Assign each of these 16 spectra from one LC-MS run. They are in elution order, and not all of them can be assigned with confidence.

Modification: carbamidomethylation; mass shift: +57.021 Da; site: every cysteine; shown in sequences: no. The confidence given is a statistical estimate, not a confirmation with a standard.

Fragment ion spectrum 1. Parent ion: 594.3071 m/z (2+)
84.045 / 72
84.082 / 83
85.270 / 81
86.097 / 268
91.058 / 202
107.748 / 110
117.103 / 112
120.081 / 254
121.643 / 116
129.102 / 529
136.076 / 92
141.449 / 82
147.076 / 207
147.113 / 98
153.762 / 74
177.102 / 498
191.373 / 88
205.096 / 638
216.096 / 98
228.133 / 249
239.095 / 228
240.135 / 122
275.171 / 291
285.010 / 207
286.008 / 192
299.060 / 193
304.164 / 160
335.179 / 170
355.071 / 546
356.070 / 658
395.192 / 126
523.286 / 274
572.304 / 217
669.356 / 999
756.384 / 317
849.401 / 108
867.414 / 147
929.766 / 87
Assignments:
y1 +Q: 147.08
y2 +K: 275.17
y5 +PAE: 572.30
y6 +P: 669.36
y6++: 335.18
y7 +S: 756.38
b2 +GF: 205.10
b3 +V: 304.16
y8-NH3: 867.41
a2: 177.10
int QS: 216.10
int VQ: 228.13
int PPAE: 395.19
int PPAEK: 523.29
immonium E-H2O: 84.05
immonium K-NH3: 84.08
immonium F: 120.08
Possible sequences:
  GFVQSPPAEKQ (99%)
Modified residues: none
Formula: C53H82N14O17
Calculated monoisotopic mass: 1186.5982 Da
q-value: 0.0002
Organism: Aspergillus brasiliensis

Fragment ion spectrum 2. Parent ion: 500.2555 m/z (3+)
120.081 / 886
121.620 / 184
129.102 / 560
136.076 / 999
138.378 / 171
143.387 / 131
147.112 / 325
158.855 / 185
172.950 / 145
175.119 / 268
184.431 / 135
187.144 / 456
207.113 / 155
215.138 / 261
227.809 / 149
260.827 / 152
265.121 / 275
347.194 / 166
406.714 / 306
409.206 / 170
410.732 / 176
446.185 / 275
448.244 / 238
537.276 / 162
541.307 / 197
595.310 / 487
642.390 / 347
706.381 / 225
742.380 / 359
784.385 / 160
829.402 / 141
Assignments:
y1 +K: 147.11
y3 +AE: 347.19
y4 +T: 448.24
y5 +F: 595.31
y6 +F: 742.38
y7 +S: 829.40
y1-H2O: 129.10
a2: 215.14
immonium F: 120.08
Possible sequences:
  ELKGNQSFFTAEK (99%)
Modified residues: none
Formula: C67H103N17O22
Calculated monoisotopic mass: 1497.7464 Da
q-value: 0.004
Organism: Aspergillus brasiliensis

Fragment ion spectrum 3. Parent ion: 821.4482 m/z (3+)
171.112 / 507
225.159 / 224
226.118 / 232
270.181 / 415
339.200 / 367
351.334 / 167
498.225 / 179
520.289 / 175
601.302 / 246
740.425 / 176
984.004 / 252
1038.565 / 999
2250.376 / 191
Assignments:
y4: 601.30
y8: 1038.57
b2 +VA: 171.11
b3 +V: 270.18
b7: 740.43
int PQ: 226.12
int IPQ: 339.20
Possible sequences:
  VAVVKENGQEKEIPQIVYYQK (90%)
Modified residues: none
Formula: C112H180N28O34
Calculated monoisotopic mass: 2461.3217 Da
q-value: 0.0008
Organism: Aspergillus brasiliensis

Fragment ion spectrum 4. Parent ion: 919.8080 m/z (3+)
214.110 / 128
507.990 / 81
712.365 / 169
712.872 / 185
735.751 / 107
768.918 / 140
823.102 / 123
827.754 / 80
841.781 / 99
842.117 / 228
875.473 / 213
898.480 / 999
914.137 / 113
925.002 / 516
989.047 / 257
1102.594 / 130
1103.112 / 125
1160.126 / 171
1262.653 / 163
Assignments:
y12++: 712.37
y13++ +I: 768.92
y15++ +NV: 875.47
y16++ +V: 925.00
y17++ +K: 989.05
y20++ +DNL: 1160.13
y22+++ +GF: 841.78
precursor-NH3+++: 914.14
y12++ M+1: 712.87
y22+++ M+1: 842.12
Possible sequences:
  SM(+15.99)GFDNLKVNVIPVSQQQAQERPR (90%)
Modified residues: oxidation on M2
Formula: C117H193N37O38S
Calculated monoisotopic mass: 2756.4028 Da
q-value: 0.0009
Organism: Aspergillus brasiliensis

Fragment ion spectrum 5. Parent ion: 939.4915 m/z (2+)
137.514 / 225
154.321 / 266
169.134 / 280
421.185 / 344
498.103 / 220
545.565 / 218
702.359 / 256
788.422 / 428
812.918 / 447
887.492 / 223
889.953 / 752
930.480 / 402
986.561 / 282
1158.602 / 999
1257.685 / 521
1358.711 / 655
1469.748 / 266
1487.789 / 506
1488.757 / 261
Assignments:
y8: 788.42
y9 +V: 887.49
y10 +V: 986.56
y12 +GD: 1158.60
y13 +V: 1257.69
y14 +T: 1358.71
y15 +E: 1487.79
y16++ +H: 812.92
y18++ +PG: 889.95
y15-H2O: 1469.75
b7-H2O: 702.36
a2: 169.13
precursor-H2O++: 930.48
int PGHE: 421.19
Possible sequences:
  VPGHETVGDVVAVGEGVTR (99%)
Modified residues: none
Formula: C80H132N24O28
Calculated monoisotopic mass: 1876.9643 Da
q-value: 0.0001
Organism: Aspergillus brasiliensis

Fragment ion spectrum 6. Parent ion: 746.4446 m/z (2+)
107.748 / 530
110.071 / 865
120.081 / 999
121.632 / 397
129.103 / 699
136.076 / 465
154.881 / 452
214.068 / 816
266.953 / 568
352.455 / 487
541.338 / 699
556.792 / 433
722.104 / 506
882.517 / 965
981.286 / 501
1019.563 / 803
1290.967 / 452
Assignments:
y5: 541.34
y8 +QNV: 882.52
y9 +H: 1019.56
immonium H: 110.07
immonium F: 120.08
Possible sequences:
  VIFIHQNVPGVLR (90%)
Modified residues: none
Formula: C70H114N20O16
Calculated monoisotopic mass: 1490.8722 Da
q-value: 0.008
Organism: Aspergillus brasiliensis

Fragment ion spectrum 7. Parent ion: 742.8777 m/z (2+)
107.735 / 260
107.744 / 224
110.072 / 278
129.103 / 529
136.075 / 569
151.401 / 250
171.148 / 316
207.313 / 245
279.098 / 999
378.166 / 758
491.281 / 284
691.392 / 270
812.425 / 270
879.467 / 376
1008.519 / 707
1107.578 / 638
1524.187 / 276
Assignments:
y5: 491.28
y7 +SL: 691.39
y9 +ST: 879.47
y10 +E: 1008.52
y11 +V: 1107.58
b2 +YD: 279.10
b3 +V: 378.17
y1-H2O: 129.10
immonium Y: 136.08
Possible sequences:
  YDVVESTSLGSLSK (90%)
Modified residues: none
Formula: C64H105N15O25
Calculated monoisotopic mass: 1483.7406 Da
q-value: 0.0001
Organism: Aspergillus brasiliensis

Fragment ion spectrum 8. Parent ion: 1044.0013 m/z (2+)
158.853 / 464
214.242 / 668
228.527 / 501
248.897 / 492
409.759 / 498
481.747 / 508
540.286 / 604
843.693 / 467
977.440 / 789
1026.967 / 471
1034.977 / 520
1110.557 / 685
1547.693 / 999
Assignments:
y4: 540.29
y10: 1110.56
b9: 977.44
b15: 1547.69
precursor-H2O++: 1034.98
Possible sequences:
  GSYVGNRQDGVEAVDFFAR (60%)

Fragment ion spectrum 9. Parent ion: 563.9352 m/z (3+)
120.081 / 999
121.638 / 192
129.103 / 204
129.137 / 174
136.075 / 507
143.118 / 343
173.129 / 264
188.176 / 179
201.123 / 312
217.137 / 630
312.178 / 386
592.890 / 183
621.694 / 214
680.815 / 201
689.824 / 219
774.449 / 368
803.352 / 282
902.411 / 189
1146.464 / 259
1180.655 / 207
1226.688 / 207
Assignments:
y2 +HR: 312.18
y6: 803.35
y7 +V: 902.41
y9 +DE: 1146.46
a2: 217.14
int VT-CO: 173.13
int VT: 201.12
immonium F: 120.08
Possible sequences:
  MLVTVDEVFDNDHR (90%)
Modified residues: none
Formula: C72H112N20O25S
Calculated monoisotopic mass: 1688.7828 Da
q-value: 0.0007
Organism: Aspergillus brasiliensis

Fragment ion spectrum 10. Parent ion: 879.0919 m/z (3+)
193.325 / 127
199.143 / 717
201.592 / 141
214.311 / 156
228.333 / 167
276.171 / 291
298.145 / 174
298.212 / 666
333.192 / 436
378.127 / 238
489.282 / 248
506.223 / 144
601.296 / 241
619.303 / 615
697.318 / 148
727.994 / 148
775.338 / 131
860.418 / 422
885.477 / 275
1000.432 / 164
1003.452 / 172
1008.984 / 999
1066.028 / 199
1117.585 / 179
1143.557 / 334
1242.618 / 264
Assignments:
y2 +WK: 333.19
y4 +GV: 489.28
y8: 885.48
y10 +EE: 1143.56
y11 +V: 1242.62
y15++: 860.42
y18++ +PAE: 1008.98
b3 +DDF: 378.13
b4 +K: 506.22
b5 +L: 619.30
b12++: 697.32
b5-H2O: 601.30
int FK: 276.17
Possible sequences:
  DDFKLPAEPENHVEEGPEIGVWK (90%)
Modified residues: none
Formula: C119H175N29O39
Calculated monoisotopic mass: 2634.2602 Da
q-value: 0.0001
Organism: Aspergillus brasiliensis

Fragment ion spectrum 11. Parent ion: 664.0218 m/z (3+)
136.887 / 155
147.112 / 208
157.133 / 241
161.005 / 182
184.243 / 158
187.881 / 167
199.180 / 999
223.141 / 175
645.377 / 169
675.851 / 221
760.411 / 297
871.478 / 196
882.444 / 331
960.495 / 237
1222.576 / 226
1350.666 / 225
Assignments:
y1 +K: 147.11
y7: 760.41
y9 +EA: 960.50
y11 +DF: 1222.58
y12 +K: 1350.67
y12++: 675.85
y16++: 882.44
a2: 199.18
Possible sequences:
  LLDQGIKDFEADTAQVVK (90%)
Modified residues: none
Formula: C88H144N22O30
Calculated monoisotopic mass: 1989.0419 Da
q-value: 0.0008
Organism: Aspergillus brasiliensis

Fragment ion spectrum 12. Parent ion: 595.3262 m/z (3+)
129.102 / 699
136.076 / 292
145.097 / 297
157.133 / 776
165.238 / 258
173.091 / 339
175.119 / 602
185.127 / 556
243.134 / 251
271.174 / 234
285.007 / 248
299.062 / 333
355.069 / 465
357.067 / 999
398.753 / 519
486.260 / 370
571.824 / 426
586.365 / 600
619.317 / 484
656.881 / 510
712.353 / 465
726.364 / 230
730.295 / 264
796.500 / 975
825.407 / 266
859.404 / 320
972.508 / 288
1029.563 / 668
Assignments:
y1 +R: 175.12
y5: 586.37
y7 +PL: 796.50
y7++: 398.75
b4: 486.26
b6 +PE: 712.35
b7 +F: 859.40
Possible sequences:
  KLEDPEFEPLAQLVR (90%)
Modified residues: none
Formula: C81H130N20O25
Calculated monoisotopic mass: 1782.9516 Da
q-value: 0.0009
Organism: Aspergillus brasiliensis

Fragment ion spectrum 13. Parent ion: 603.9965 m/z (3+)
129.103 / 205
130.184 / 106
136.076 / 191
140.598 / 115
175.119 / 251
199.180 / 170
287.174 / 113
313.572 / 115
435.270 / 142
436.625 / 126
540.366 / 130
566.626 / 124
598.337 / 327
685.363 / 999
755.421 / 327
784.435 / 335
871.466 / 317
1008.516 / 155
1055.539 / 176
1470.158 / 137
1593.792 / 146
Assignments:
y1 +R: 175.12
y3 +IF: 435.27
y4 +Y: 598.34
y5 +S: 685.36
y6 +V: 784.44
y7 +S: 871.47
y9 +PS: 1055.54
b7: 755.42
immonium Y: 136.08
Possible sequences:
  VADKLIDPSSVSYIFR (90%)
Modified residues: none
Formula: C83H132N20O25
Calculated monoisotopic mass: 1808.9672 Da
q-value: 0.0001
Organism: Aspergillus brasiliensis

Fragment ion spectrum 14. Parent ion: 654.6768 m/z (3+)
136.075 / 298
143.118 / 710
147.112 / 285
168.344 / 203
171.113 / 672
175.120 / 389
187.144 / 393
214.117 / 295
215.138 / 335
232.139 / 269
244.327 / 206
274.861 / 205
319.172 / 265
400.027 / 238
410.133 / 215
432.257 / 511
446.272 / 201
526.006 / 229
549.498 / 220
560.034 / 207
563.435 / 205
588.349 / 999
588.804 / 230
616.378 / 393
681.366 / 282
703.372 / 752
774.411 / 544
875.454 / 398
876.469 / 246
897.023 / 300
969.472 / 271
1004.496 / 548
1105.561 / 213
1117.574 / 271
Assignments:
y1 +R: 175.12
y2 +G: 232.14
y3 +S: 319.17
y4 +I: 432.26
y6 +GV: 588.35
y7 +D: 703.37
y8 +A: 774.41
y9 +T: 875.45
y10 +E: 1004.50
y11 +I: 1117.57
b2 +AV: 171.11
a2: 143.12
int TL-CO: 187.14
int TL: 215.14
Possible sequences:
  AVASSTNTLIETADGVISGR (99%)
Modified residues: none
Formula: C81H140N24O32
Calculated monoisotopic mass: 1961.0065 Da
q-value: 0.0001
Organism: Aspergillus brasiliensis

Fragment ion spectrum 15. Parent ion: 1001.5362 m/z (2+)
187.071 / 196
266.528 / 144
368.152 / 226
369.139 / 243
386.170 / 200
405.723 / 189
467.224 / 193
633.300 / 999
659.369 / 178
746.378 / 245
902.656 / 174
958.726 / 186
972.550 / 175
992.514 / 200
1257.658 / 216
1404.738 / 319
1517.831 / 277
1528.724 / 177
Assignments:
y6: 633.30
y7 +L: 746.38
y9 +LL: 972.55
y13: 1404.74
y14 +I: 1517.83
b4: 386.17
b4-H2O: 368.15
b4-NH3: 369.14
b5-H2O: 467.22
precursor-H2O++: 992.51
int GE: 187.07
Possible sequences:
  QAGEVIFADVLLLPNGMSK (90%)
Modified residues: none
Formula: C90H148N22O27S
Calculated monoisotopic mass: 2001.0605 Da
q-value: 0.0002
Organism: Aspergillus brasiliensis

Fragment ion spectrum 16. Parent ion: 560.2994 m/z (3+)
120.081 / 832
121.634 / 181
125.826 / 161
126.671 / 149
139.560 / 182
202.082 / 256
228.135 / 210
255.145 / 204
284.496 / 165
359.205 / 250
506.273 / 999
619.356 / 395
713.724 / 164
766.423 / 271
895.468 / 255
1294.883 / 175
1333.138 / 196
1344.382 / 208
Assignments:
y3 +SPR: 359.21
y4 +F: 506.27
y5 +I: 619.36
y6 +F: 766.42
y7 +E: 895.47
b2 +SN: 202.08
y2-NH3: 255.15
int NL: 228.14
immonium F: 120.08
Possible sequences:
  SNLGGLLEEFIFSPR (90%)
Modified residues: none
Formula: C77H119N19O23
Calculated monoisotopic mass: 1677.8726 Da
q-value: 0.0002
Organism: Aspergillus brasiliensis

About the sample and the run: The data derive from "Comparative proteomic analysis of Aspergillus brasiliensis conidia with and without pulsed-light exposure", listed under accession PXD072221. Origin (species): Aspergillus brasiliensis CBS 101740. Proteins briefly migrated in SDS-PAGE, excised as a single band, cysteines alkylated, trypsin digested; label-free LC-MS/MS on a Q Exactive HF. enzyme=trypsin. The instrument was Q Exactive HF.